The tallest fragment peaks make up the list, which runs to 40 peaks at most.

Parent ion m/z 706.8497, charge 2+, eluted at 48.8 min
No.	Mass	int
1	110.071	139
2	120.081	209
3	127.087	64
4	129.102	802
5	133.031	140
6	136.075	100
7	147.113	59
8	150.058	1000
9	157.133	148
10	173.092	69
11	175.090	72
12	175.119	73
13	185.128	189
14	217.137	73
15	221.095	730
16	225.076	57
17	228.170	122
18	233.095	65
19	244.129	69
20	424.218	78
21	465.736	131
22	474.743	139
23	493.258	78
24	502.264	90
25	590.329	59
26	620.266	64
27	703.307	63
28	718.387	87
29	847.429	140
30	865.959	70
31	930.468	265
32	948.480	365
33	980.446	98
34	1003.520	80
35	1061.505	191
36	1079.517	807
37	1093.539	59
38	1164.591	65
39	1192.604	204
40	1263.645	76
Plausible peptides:
  VKFSQQETMLAM - 99%
Mods: none | Chemical formula: C61H101N15O19S2 | Calculated mass: 1411.6840 Da | Precursor error: +0.6 ppm | Explained intensity: 68% | Precursor neutral mass: 1411.685 Da | Specificity: one end was not made by the enzyme
Explained peaks:
120.081 → immonium F
150.058 → y1
157.133 → LA-CO internal
185.128 → LA internal
221.095 → y2
228.170 → b2
233.095 → TM internal
424.218 → b7++
465.736 → b8-H2O++
474.743 → b8++
590.329 → b5
718.387 → b6
847.429 → b7
930.468 → b8-H2O
948.480 → b8
1061.505 → b9-H2O
1079.517 → b9
1192.604 → b10
1263.645 → b11

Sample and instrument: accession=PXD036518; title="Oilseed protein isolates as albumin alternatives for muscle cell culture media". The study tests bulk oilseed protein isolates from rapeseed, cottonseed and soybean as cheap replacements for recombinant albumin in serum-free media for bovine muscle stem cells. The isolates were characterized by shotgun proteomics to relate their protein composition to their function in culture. Sample conditions: organism: Brassica napus; material: rapeseed protein isolate; extract: alkaline extraction, acid precipitation, soluble at pH 7.2, ultrafiltration 3 kDa. Digestion of the proteins employed trypsin. Fragmentation by HCD; spectra measured on Orbitrap Exploris 480.